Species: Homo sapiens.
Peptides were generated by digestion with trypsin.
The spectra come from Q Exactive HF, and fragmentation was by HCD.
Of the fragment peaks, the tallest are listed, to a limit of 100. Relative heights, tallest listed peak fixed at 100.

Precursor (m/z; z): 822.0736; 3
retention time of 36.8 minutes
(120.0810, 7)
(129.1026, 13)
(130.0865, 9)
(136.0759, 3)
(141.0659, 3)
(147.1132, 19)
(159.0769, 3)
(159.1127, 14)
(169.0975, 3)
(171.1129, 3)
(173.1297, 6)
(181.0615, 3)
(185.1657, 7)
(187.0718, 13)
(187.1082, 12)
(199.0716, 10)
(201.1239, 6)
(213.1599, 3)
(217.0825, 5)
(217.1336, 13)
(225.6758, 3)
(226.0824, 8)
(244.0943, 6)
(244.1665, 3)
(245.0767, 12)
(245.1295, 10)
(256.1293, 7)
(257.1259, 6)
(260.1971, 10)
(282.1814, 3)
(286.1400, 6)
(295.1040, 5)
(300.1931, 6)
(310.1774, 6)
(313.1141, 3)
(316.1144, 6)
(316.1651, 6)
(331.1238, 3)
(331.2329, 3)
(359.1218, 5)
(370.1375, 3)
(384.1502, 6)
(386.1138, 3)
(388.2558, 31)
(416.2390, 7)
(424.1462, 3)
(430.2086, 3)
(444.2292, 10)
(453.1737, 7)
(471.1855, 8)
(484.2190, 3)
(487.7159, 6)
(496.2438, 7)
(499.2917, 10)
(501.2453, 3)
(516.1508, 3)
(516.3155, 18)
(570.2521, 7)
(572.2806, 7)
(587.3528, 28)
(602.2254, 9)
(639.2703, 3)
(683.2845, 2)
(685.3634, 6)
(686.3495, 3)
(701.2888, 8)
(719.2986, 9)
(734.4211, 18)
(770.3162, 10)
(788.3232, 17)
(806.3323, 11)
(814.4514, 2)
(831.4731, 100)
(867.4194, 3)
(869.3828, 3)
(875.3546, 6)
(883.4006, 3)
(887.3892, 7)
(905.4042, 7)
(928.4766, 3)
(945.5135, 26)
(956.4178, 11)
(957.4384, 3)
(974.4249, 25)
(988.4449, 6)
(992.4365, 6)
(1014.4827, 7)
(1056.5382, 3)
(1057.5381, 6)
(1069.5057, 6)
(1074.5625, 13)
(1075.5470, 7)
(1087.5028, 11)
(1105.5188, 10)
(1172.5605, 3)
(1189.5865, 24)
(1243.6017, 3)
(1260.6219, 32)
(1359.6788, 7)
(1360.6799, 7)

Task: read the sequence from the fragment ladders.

At charge 3+, a precursor m/z of 822.0736 gives a neutral mass of 2463.199 Da.

We read the y series from the C-terminus, starting from water plus a proton (19.018):
y1 147.1132: +128.0954 = K
y2 260.1971: +113.0839 = L/I
y3 331.2329: +71.0358 = A
y4 388.2558: +57.0229 = G
y5 516.3155: +128.0597 = Q
y6 587.3528: +71.0373 = A
y7 734.4211: +147.0683 = F
y8 831.4731: +97.0520 = P
y9 945.5135: +114.0404 = N
y10 1074.5625: +129.0490 = E
y11 1189.5865: +115.0240 = D
y12 1260.6219: +71.0354 = A
y13 1359.6788: +99.0569 = V
Step from the final y ion to the whole peptide (MH+): 1104.53 = a gap (residues unknown)

b series | from N-terminus | start H+ (1.007):
b2 187.1082: +186.1009 = a mass that would fit S + V
b? 719.2986: +532.1904 = a gap (residues unknown)
b? 806.3323: +87.0337 = S
b? 905.4042: +99.0719 = V
b? 992.4365: +87.0323 = S
b? 1105.5188: +113.0823 = L/I

The steps fix (186.1009 Da)(532.1904 Da)SVSLVADENPFAQGALK, where a mass stands for residues that they leave open. I and L are not distinguished.

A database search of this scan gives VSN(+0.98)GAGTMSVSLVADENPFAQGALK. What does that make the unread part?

186.1009 Da is VS, whose residues add up to 186.100.
532.1904 Da is N(+0.98)GAGTM, whose residues add up to 532.195.
Its calculated mass is 2463.195 Da, and the precursor gives 2463.199.

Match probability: 0.90
Fragment ions: 147.1132 y1 +K, 260.1971 y2 +L, 331.2329 y3 +A, 388.2558 y4 +G, 516.3155 y5 +Q, 587.3528 y6 +A, 734.4211 y7 +F, 831.4731 y8 +P, 416.2390 y8^2+, 945.5135 y9 +N, 1074.5625 y10 +E, 1189.5865 y11 +D, 1260.6219 y12 +A, 1359.6788 y13 +V, 187.1082 b2 +VS, 719.2986 b8, 806.3323 b9 +S, 905.4042 b10 +V, 992.4365 b11 +S, 1105.5188 b12 +L, 129.1026 y1-18, 130.0865 y1-17, 499.2917 y5-17, 814.4514 y8-17, 1056.5382 y10-18, 1057.5381 y10-17, 1172.5605 y11-17, 1243.6017 y12-17, 169.0975 b2-18, 570.2521 b7-18, 701.2888 b8-18, 788.3232 b9-18, 887.3892 b10-18, 974.4249 b11-18, 1087.5028 b12-18, 159.1127 a2, 141.0659 internal-GT-18, 159.0769 internal-GT, 171.1129 internal-VA, 173.1297 internal-SL-28, 185.1657 internal-LV-28, 187.0718 internal-AD, 201.1239 internal-SL, 213.1599 internal-LV, 217.0825 internal-DE-28, 217.1336 internal-PF-28, 226.0824 internal-EN-18, 244.0943 internal-EN, 245.0767 internal-DE, 245.1295 internal-PF, 257.1259 internal-AQG, 282.1814 internal-VSL-18, 286.1400 internal-VAD, 300.1931 internal-VSL, 316.1144 internal-ADE, 316.1651 internal-PFA, 331.1238 internal-SN(+0.98)GA, 359.1218 internal-DEN, 430.2086 internal-NPFA, 501.2453 internal-PFAQG, 572.2806 internal-PFAQGA, 120.0810 imm(F), 1360.6799 y13 M+1